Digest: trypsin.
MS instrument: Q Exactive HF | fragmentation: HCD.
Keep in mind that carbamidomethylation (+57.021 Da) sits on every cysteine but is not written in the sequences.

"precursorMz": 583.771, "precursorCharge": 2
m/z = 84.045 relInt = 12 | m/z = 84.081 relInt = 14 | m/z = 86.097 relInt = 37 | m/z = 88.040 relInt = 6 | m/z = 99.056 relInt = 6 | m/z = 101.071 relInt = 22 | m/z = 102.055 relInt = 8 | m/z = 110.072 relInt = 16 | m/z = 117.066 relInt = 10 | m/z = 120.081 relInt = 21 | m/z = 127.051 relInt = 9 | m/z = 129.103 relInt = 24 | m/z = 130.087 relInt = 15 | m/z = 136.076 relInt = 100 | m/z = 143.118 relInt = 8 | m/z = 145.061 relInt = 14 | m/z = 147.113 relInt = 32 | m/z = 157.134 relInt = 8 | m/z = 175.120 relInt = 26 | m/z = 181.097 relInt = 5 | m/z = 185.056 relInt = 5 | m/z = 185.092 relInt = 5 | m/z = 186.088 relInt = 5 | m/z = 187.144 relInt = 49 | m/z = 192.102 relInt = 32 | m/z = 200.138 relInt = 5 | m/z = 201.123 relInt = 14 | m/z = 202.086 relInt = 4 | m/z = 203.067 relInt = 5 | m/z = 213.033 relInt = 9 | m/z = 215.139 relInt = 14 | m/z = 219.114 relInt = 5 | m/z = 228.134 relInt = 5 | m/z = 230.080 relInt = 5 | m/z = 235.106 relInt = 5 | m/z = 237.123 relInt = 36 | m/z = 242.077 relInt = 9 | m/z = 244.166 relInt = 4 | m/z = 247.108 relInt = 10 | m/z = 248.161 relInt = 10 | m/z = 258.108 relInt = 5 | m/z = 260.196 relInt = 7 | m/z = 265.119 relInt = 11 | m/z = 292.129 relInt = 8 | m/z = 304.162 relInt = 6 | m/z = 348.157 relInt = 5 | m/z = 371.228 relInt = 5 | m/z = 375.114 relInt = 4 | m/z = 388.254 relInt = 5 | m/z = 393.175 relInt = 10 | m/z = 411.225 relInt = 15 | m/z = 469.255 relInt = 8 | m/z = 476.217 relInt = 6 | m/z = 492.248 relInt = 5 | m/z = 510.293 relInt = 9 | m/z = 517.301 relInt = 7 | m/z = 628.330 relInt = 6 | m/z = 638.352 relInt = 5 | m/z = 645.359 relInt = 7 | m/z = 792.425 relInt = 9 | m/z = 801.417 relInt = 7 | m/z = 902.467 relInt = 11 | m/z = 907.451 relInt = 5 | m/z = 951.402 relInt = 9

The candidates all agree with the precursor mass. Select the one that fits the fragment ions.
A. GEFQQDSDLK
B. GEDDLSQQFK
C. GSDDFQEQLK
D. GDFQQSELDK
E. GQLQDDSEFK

C

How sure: high
Ions assigned: imm(L/I) (86.10); y1 (147.11); y1-H2O (129.10); imm(Q) (101.07); imm(F) (120.08); y1-NH3 (130.09); b2 (145.06); imm(K-NH3) (84.08); imm(E-H2O) (84.05); a2 (117.07); b3-H2O (242.08); y6 (792.43); b2-H2O (127.05); imm(E) (102.06); y5 (645.36); y4 (517.30); y2 (260.20); y5-NH3 (628.33); imm(D) (88.04); y7 (907.45); y3 (388.25); y3-NH3 (371.23); b4 (375.11)